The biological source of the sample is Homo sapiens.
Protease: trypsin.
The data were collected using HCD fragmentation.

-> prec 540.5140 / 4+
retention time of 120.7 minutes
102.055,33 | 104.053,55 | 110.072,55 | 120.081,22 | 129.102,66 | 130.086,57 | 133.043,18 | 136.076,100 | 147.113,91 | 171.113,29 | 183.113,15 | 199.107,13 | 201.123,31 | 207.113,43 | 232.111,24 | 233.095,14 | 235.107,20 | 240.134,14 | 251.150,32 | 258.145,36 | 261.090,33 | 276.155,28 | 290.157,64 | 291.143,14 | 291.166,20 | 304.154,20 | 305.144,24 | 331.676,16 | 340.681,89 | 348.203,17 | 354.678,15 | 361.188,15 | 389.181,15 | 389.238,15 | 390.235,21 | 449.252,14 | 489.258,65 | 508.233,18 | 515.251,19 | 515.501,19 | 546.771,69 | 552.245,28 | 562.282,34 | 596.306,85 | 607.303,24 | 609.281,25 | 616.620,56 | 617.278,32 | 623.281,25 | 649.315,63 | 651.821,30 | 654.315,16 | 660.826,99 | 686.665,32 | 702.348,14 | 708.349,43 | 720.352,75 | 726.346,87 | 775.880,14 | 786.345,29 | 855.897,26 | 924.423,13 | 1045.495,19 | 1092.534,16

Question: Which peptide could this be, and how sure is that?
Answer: TPLHC[+57.0215]VMEVDTERAMLEK
Match confidence: secure

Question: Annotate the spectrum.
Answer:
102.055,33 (imm(E)) | 104.053,55 (imm(M)) | 110.072,55 (imm(H)) | 120.081,22 (n/a) | 129.102,66 (y1-H2O) | 130.086,57 (y1-NH3) | 133.043,18 (imm(C(cam))) | 136.076,100 (n/a) | 147.113,91 (y1) | 171.113,29 (a2) | 183.113,15 (n/a) | 199.107,13 (b2) | 201.123,31 (n/a) | 207.113,43 (n/a) | 232.111,24 (n/a) | 233.095,14 (internal ME-CO) | 235.107,20 (n/a) | 240.134,14 (n/a) | 251.150,32 (internal LH) | 258.145,36 (y2-H2O) | 261.090,33 (internal ME) | 276.155,28 (y2) | 290.157,64 (n/a) | 291.143,14 (n/a) | 291.166,20 (n/a) | 304.154,20 (n/a) | 305.144,24 (b5 2+) | 331.676,16 (n/a) | 340.681,89 (n/a) | 348.203,17 (internal PLH) | 354.678,15 (b6 2+) | 361.188,15 (n/a) | 389.181,15 (n/a) | 389.238,15 (y3) | 390.235,21 (n/a) | 449.252,14 (b4) | 489.258,65 (y8 2+) | 508.233,18 (internal PLHC[+57.0215]) | 515.251,19 (y17 4+) | 515.501,19 (y17 4+ iso1) | 546.771,69 (y9 2+) | 552.245,28 (n/a) | 562.282,34 (n/a) | 596.306,85 (y10 2+) | 607.303,24 (internal PLHC[+57.0215]V) | 609.281,25 (b5) | 616.620,56 (y15 3+) | 617.278,32 (n/a) | 623.281,25 (n/a) | 649.315,63 (n/a) | 651.821,30 (y11-H2O 2+) | 654.315,16 (y16 3+) | 660.826,99 (y11 2+) | 686.665,32 (y17 3+) | 702.348,14 (n/a) | 708.349,43 (b6) | 720.352,75 (p 3+) | 726.346,87 (y12 2+) | 775.880,14 (y13 2+) | 786.345,29 (n/a) | 855.897,26 (y14 2+) | 924.423,13 (y15 2+) | 1045.495,19 (n/a) | 1092.534,16 (y9)